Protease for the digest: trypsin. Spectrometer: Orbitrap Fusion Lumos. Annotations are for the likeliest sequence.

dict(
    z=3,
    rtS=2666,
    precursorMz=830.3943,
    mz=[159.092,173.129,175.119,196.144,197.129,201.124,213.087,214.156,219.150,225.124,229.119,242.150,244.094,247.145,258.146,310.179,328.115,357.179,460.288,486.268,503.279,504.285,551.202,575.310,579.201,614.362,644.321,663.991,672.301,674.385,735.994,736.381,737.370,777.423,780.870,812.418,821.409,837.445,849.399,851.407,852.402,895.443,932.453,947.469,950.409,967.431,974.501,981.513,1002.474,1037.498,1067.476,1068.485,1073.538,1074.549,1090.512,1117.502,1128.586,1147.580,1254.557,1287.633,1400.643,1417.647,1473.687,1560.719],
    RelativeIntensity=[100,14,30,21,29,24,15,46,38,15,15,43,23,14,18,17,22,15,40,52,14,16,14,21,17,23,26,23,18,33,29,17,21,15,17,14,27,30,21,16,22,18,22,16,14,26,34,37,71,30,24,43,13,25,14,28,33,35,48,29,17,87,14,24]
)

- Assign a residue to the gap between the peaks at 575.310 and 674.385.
  A residue mass of 99.068, that of valine (V), matches the observed gap of 99.075.

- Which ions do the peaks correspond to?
  175.119: y1, 219.150: a2, 247.145: b2, 460.288: y4, 575.310: y5, 644.321: y11 2+, 674.385: y6, 780.870: y14 2+, 837.445: y7, 849.399: y15 2+, 974.501: y8, 1287.633: y11, 1400.643: b13, 1473.687: y13, 1560.719: y14

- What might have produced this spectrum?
  FVDGLM(+15.99)IHSGEPTN(+0.98)HYVDTAIR
Certainty: 95%

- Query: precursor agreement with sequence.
  Theoretical m/z 830.3970; mass error -3.3 ppm.

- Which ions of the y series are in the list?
  y1, y4, y5, y6, y7, y8, y11, y13, y14 and y15.

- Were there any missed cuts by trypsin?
  Zero missed sites.

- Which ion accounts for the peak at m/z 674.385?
  m/z: 674.385 | Ion: y6 | Description: the last 6 residues (VDTAIR), charge 1+